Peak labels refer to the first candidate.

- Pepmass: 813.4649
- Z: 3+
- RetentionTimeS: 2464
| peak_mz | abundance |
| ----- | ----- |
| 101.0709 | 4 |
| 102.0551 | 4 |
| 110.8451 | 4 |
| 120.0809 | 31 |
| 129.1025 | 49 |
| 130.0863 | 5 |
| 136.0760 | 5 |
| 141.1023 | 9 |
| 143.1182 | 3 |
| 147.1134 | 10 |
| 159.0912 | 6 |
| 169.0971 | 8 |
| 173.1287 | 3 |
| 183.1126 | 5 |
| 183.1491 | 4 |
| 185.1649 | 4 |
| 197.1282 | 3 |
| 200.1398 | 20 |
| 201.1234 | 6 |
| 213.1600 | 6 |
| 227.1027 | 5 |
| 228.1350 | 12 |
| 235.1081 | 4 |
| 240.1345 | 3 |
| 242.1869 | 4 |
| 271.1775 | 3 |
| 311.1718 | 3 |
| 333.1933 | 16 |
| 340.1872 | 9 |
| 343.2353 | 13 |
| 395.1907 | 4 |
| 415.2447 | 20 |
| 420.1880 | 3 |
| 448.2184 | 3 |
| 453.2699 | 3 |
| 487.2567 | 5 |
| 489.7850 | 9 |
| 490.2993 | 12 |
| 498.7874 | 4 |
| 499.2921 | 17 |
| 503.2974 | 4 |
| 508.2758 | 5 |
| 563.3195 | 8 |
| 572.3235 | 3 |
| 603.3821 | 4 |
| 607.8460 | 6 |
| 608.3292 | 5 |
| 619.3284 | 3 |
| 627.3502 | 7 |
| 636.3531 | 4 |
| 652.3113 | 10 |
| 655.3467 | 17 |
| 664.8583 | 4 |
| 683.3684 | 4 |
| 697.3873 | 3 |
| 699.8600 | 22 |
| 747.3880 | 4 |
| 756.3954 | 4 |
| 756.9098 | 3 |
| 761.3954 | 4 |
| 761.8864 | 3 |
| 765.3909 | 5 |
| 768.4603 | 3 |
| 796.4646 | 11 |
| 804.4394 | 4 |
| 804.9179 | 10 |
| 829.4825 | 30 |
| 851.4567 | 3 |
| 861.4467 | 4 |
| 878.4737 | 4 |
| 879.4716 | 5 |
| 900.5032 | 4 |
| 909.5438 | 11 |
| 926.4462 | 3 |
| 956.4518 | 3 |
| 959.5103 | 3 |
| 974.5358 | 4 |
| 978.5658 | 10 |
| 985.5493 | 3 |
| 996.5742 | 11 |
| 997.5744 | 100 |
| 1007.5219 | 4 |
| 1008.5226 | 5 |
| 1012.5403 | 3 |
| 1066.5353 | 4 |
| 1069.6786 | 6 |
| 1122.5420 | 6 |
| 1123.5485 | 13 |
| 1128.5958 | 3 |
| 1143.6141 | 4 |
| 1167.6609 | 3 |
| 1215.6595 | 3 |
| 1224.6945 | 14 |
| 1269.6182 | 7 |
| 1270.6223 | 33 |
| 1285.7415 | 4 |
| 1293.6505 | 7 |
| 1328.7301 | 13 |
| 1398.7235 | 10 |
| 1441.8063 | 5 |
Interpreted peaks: y1 +K at 147.1134; y3 +PV at 343.2353; y4 +F at 490.2993; y5 +L at 603.3821; y7 +PE at 829.4825; y7^2+ at 415.2447; y8 +A at 900.5032; y9 +P at 997.5744; y9^2+ at 499.2921; y11 +GL at 1167.6609; y12 +G at 1224.6945; b2 +VT at 201.1234; b6 at 683.3684; b7 +I at 796.4646; b8 +I at 909.5438; b9 +S at 996.5742; b9^2+ at 498.7874; b10^2+ +F at 572.3235; b11^2+ +A at 607.8460; b12^2+ +G at 636.3531; b13 +G at 1328.7301; b13^2+ at 664.8583; b14 +L at 1441.8063; y1-H2O at 129.1025; y1-NH3 at 130.0863; y15-NH3^2+ at 756.9098; b2-H2O at 183.1126; b3-H2O at 311.1718; b9-H2O at 978.5658; b9-H2O^2+ at 489.7850; b10-H2O^2+ at 563.3195; b12-H2O^2+ at 627.3502; a2 at 173.1287; a7 at 768.4603; int PA-CO at 141.1023; int PA at 169.0971; int PV at 197.1282; int PE at 227.1027; int SF at 235.1081; int PEI at 340.1872; int PAPE at 395.1907; int PEII at 453.2699; int PELF at 487.2567; int PAPEL at 508.2758; int PAPELF at 655.3467; Imm-Q at 101.0709; Imm-E at 102.0551; Imm-F at 120.0809
Sequences that fit:
* VTQKPEIISFAGGLPAPELFPVK, probability 0.99
Chemical formula: C116H184N26O31
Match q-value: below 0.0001
Protein: Aminotransferase (Subgroup I) (MMP0096, Q6M122)
Protein positions: 23-45
Neutral mass: 2437.373 Da
Residues the ladder does not order: V1-T2, Q3-E6, P17-E18, P21-V22
Another precursor seems to contribute: NLKFDELIGFDWK (2+), giving b2 at 228.1350; y2 at 333.1933; y3 at 448.2184; b4 at 503.2974; y5 at 652.3113; y6 at 765.3909; y7 at 878.4737; y8 at 1007.5219; y9 at 1122.5420; y10 at 1269.6182

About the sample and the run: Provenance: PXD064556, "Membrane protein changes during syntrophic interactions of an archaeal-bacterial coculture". Organisms in this study: Nitratidesulfovibrio vulgaris str. Hildenborough and Methanococcus maripaludis S2. Recorded for this sample: treatment: monoculture; material: whole cells; medium: CCMA medium, anaerobic, 37 °C; time: stationary phase. Digestion protease: trypsin. Recorded with HCD fragmentation (instrument: Orbitrap Exploris 480).